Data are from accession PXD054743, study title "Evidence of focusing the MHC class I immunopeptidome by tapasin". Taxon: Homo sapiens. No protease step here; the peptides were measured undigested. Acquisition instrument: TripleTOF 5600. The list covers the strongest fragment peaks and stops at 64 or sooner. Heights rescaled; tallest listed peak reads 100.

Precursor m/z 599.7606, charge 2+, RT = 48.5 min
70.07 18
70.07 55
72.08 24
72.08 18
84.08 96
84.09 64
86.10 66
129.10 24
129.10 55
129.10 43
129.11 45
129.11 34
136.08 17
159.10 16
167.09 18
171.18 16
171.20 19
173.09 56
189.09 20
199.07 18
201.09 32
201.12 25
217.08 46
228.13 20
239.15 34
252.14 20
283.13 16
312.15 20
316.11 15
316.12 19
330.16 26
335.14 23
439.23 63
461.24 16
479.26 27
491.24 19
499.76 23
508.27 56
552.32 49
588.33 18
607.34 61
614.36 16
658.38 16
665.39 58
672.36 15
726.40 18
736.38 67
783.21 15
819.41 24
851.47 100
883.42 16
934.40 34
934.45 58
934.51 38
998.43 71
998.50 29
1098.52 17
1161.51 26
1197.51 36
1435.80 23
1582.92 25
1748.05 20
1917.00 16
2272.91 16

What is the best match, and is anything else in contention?
AEDM[Oxidation]EVRWF
P(correct): 90%
Alternative assignments: none

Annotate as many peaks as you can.
998.43,y7
736.38,y5
607.34,y4
508.27,y3
173.09,a2
201.09,b2
819.41,y6-CH4SO
72.08,V immonium
491.24,y3-NH3
883.42,y6
316.11,b3

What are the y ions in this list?
y3, y4, y5, y6 and y7.

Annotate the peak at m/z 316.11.
m/z: 316.11 | Ion: b3 | Description: the first 3 residues (AED), charge 1+

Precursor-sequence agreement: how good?
By calculation the m/z is 599.7635, which means an error of -4.8 ppm.